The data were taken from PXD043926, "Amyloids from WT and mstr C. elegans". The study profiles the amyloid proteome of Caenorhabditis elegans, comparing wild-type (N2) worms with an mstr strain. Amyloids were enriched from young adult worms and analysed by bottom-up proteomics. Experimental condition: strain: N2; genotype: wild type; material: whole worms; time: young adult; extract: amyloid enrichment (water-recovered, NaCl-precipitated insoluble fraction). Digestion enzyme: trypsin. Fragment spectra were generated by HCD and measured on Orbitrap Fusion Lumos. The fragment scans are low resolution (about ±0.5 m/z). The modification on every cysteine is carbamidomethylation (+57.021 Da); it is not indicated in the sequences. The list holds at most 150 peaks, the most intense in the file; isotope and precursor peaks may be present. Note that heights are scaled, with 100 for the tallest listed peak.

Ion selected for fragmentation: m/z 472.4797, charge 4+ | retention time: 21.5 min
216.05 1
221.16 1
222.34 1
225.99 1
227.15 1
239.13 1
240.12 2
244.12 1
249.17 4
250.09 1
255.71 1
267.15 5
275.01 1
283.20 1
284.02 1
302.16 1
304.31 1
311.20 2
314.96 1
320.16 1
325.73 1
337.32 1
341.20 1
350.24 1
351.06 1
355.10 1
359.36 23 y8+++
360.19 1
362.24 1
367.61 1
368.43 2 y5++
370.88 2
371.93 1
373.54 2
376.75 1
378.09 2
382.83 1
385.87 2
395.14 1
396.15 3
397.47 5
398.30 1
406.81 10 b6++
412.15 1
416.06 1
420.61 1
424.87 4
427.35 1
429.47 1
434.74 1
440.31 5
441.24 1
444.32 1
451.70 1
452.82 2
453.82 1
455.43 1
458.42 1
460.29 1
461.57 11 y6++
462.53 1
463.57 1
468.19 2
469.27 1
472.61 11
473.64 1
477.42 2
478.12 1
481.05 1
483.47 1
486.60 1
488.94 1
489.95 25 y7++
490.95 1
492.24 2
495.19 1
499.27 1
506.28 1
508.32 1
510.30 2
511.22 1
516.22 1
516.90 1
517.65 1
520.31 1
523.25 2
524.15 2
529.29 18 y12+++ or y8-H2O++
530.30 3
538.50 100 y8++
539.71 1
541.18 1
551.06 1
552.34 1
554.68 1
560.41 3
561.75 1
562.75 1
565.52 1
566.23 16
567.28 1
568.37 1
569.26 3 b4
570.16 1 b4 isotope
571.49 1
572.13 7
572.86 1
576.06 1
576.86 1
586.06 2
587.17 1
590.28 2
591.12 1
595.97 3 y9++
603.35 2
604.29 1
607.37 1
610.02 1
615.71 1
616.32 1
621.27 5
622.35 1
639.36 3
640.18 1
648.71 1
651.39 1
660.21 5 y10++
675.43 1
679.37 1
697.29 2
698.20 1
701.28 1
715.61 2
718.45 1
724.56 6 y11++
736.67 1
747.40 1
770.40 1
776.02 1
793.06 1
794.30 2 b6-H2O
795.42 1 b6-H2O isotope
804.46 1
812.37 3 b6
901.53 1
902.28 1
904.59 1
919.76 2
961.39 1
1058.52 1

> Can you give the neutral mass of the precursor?
In daltons, 1885.890, from (m/z − 1.00728) × 4.

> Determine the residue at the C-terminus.
R, that is, arginine.

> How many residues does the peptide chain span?
The peptide has 14 residues.

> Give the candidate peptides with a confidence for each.
(+42.01)-MEHEKDPGWQYLRR
ID confidence: confident

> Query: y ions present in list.
y5, y6, y7, y8, y9, y10 and y11.

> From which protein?
Myosin-4 (unc-54, P02566), residues 1 to 14.

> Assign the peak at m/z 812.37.
m/z: 812.37 | Ion: b6 | Description: the first 6 residues (MEHEKD), charge 1+